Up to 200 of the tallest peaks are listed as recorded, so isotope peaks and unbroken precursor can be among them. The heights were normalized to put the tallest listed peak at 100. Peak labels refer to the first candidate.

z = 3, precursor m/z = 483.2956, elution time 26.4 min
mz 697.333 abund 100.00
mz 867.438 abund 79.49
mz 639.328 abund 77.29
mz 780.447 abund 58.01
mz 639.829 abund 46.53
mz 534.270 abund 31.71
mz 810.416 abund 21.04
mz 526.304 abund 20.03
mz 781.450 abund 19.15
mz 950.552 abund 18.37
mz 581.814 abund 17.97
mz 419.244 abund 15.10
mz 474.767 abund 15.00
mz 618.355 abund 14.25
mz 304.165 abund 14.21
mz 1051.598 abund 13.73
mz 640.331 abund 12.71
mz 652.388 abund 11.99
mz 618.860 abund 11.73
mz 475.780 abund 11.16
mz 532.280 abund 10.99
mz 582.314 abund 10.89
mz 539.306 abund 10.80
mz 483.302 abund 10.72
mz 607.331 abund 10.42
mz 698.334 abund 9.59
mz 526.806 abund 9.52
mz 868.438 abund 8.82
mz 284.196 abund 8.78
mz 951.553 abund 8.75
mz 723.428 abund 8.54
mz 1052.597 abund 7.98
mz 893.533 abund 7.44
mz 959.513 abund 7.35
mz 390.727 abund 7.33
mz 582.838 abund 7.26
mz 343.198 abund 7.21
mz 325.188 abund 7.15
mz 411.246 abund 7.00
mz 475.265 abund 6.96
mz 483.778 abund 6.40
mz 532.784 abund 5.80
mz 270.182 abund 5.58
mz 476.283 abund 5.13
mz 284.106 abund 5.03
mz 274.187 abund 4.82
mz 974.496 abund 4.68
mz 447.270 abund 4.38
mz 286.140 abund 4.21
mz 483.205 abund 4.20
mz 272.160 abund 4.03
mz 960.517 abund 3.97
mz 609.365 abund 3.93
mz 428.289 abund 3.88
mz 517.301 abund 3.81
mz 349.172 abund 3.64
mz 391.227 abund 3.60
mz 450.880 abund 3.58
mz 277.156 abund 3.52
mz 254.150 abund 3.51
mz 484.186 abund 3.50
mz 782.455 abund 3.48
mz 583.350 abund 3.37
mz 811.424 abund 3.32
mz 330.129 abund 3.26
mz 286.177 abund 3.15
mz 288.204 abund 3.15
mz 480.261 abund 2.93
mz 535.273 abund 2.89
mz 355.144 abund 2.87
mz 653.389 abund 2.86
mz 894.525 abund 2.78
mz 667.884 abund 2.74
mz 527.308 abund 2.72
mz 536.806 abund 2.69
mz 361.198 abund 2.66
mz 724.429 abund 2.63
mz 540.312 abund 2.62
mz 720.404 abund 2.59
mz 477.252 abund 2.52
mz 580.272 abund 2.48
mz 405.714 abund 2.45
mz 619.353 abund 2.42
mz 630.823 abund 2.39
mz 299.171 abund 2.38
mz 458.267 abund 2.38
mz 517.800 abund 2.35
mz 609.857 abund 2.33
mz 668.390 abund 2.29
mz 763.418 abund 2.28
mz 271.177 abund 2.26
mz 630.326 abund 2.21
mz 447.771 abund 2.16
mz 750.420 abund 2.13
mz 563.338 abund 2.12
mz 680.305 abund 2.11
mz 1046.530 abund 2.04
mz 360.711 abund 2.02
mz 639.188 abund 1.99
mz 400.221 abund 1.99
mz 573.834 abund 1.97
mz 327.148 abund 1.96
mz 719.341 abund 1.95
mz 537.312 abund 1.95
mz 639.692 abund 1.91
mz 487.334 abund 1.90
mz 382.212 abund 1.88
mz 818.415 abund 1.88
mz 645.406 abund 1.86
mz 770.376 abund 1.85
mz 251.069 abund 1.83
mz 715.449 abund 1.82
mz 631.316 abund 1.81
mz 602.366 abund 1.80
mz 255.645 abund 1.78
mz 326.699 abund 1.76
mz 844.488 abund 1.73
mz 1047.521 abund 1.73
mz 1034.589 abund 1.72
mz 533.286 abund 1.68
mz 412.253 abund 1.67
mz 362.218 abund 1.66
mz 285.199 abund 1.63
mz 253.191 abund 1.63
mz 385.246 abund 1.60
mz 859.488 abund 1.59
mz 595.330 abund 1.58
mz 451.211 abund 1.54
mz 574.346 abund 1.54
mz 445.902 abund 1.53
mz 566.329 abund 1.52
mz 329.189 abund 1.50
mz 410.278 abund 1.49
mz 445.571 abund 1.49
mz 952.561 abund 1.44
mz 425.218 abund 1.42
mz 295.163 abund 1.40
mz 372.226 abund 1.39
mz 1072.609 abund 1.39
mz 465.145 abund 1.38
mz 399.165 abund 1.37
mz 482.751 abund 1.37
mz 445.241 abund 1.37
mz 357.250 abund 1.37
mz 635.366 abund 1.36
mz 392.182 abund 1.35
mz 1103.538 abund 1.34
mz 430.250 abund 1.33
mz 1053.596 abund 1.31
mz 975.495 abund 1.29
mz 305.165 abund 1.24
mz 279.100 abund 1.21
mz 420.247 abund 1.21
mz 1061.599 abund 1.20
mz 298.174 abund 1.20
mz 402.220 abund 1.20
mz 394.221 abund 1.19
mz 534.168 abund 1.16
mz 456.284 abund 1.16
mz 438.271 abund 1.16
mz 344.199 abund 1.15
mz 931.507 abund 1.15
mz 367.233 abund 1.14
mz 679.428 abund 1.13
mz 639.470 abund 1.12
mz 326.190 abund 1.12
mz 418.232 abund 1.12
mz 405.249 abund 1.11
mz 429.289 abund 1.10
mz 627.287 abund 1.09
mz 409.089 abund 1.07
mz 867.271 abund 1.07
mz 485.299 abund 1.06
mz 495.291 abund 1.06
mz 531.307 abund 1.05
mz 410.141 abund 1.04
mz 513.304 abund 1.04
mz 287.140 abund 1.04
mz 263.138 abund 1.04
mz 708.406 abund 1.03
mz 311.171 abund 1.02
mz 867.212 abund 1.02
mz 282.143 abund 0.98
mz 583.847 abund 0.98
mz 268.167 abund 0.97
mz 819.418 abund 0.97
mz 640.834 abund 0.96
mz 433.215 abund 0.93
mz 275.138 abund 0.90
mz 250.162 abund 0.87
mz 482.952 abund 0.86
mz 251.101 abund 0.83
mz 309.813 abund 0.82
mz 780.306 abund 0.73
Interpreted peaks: 274.187 y_2, 411.246 y_3, 539.306 y_4, 652.388 y_5, 326.699 y_5^2+, 723.428 y_6, 362.218 y_6^2+, 780.447 y_7, 390.727 y_7^2+, 893.533 y_8, 447.270 y_8^2+, 950.552 y_9, 475.780 y_9^2+, 1051.598 y_10, 526.304 y_10^2+, 582.838 y_11^2+, 284.196 b_3, 394.221 y_3-NH3, 635.366 y_5-NH3, 763.418 y_7-NH3, 382.212 y_7-NH3^2+, 517.301 y_10-H2O^2+, 573.834 y_11-H2O^2+, 609.365 y_12-H2O^2+, 609.857 y_12-NH3^2+, 254.150 int(LTG-H2O), 268.167 int(ALT-H2O), 272.160 int(LTG), 286.177 int(ALT), 299.171 int(GIGA), 343.198 int(ALTG), 385.246 int(VALT), 285.199 b_3 isotope, 344.199 int(ALTG) isotope, 391.227 y_7^2+ isotope, 412.253 y_3 isotope, 447.771 y_8^2+ isotope, 476.283 y_9^2+ isotope, 517.800 y_10-H2O^2+ isotope, 526.806 y_10^2+ isotope, 527.308 y_10^2+ 2nd isotope, 540.312 y_4 isotope, 653.389 y_5 isotope, 724.429 y_6 isotope, 781.450 y_7 isotope, 782.455 y_7 2nd isotope, 951.553 y_9 isotope, 952.561 y_9 2nd isotope, 1052.597 y_10 isotope, 1053.596 y_10 2nd isotope
Match: IVALTGIGALQHVR [99%]
Modified residues: none; Error: -1.5 ppm; Share of listed intensity explained: 29%; Bonds covered: 10 of 13; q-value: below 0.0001; Protein: Alanine--tRNA ligase (alaS, Q1D084); Protein positions: 715-728; Taxon: Myxococcus xanthus; Measured neutral mass: 1446.865 Da; Stretches of unproven order: I1-A3, V13-R14
Probably co-isolated: VGIYDMLR, charge 2, m/z 483.76; its peaks: 270.182 b_3, 288.204 y_2, 419.244 y_3, 534.270 y_4, 697.333 y_5, 810.416 y_6, 867.438 y_7

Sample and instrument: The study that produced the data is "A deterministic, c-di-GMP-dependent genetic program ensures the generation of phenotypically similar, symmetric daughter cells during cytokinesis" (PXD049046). Species of origin: Myxococcus xanthus. Experimental condition: material: cells; treatment: biotin 100 µM and cephalexin 35 µg/ml; time: 4 h; medium: 1% CTT liquid medium; extract: streptavidin enrichment of biotinylated proteins, on-bead tryptic digest. Digestion enzyme: trypsin. Instrument = Orbitrap Exploris 480; fragmentation = HCD.